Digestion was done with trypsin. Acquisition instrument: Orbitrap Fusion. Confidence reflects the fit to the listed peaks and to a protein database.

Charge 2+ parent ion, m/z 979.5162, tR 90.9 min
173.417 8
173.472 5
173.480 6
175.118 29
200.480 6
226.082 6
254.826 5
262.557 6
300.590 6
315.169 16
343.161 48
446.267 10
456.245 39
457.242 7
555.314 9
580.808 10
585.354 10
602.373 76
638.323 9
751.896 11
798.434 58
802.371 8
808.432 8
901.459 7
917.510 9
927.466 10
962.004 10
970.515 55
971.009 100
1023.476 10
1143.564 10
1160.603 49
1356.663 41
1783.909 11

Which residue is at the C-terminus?
The residue is arginine (R).

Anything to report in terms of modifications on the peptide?
Yes. To be listed: acetylation on the N-terminus.

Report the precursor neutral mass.
Neutral mass = 2 × (m/z − 1.00728) = 1957.018 Da.

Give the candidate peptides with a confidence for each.
[Acetyl]-SNVIVKDNESLDSALRR
Conf.: 99%

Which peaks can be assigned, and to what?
{"175.118": "y1", "226.082": "b2-H2O", "315.169": "a3", "343.161": "b3", "456.245": "b4", "457.242": "internal-VKDN", "555.314": "b5", "580.808": "y10^2+", "585.354": "y5-NH3", "602.373": "y5", "638.323": "y11^2+", "751.896": "y13^2+", "798.434": "b7", "808.432": "y14^2+", "917.510": "y8", "970.515": "parent-H2O^2+", "971.009": "parent-NH3^2+", "1143.564": "y10-NH3", "1160.603": "y10", "1356.663": "b12", "1783.909": "b16"}

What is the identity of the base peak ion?
m/z 971.009 is due to parent-NH3^2+, that is, the whole peptide after loss of ammonia.